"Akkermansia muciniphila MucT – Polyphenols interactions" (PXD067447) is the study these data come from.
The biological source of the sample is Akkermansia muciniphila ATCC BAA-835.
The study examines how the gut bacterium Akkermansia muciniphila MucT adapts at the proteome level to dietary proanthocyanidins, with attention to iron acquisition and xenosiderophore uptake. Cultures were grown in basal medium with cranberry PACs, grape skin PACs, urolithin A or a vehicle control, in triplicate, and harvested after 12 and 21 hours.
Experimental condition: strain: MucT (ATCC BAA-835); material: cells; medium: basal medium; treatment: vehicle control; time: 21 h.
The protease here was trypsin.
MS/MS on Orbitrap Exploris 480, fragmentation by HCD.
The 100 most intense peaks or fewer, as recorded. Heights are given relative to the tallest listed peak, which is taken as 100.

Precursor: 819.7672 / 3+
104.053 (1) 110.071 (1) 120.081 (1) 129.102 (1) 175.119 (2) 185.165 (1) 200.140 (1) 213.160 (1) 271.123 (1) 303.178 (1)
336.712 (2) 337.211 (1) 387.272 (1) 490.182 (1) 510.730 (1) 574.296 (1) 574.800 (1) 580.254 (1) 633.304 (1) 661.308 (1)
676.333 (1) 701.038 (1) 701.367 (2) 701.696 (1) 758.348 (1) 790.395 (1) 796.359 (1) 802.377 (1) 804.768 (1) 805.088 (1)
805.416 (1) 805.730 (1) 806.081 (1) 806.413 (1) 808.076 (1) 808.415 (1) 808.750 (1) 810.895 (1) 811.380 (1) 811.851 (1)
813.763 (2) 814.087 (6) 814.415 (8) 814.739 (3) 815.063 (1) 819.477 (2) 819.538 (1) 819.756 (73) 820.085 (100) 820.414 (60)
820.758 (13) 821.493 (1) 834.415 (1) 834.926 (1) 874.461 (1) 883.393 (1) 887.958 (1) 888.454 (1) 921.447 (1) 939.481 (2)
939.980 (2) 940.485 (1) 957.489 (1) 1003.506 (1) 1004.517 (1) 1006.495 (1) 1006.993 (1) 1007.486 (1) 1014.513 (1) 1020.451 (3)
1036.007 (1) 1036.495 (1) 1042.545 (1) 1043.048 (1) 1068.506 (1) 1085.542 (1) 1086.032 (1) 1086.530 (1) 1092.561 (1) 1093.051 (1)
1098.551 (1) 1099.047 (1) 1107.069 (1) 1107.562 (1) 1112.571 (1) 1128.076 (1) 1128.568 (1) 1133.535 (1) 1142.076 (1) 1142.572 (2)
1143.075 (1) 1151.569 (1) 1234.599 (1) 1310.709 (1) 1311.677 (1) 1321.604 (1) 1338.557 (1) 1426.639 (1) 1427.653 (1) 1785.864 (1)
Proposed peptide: NLEGLRHTFIEGSICDRELVR
How sure: 0.90
Other candidates: none
PTMs: none
Formula: C105H173N33O33S
Mass error: +8.3 ppm
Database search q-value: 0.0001
Protein's organism: Akkermansia muciniphila
Precursor neutral mass: 2456.280 Da
Order not shown by the fragments: N1-E3, G4-R6, H7-E11, G12-D16, R17-E18, L19-V20
Assignments: H immonium (110.071); F immonium (120.081); y(1) (175.119); a(2) (200.140); y(5)++ (336.712); y(5)++ iso1 (337.211); y(3) (387.272); y(10)++ (574.296); y(10)++ iso1 (574.800); y(18)+++ (701.038); y(18)+++ iso1 (701.367); y(18)+++ iso2 (701.696); p-H2O+++ (813.763); p-NH3+++ (814.087); p-NH3+++ iso1 (814.415); p+++ (819.756); p+++ iso1 (820.085); p+++ iso2 (820.414); y(15)++ (887.958); y(15)++ iso1 (888.454); y(16)-NH3++ (957.489); b(18)++ (1036.007); y(18)-NH3++ (1042.545); y(18)-NH3++ iso1 (1043.048); y(19)-NH3++ (1107.069); y(19)-NH3++ iso1 (1107.562); b(20)++ (1142.076); b(20)++ iso1 (1142.572); b(20)++ iso2 (1143.075); b(16) (1785.864)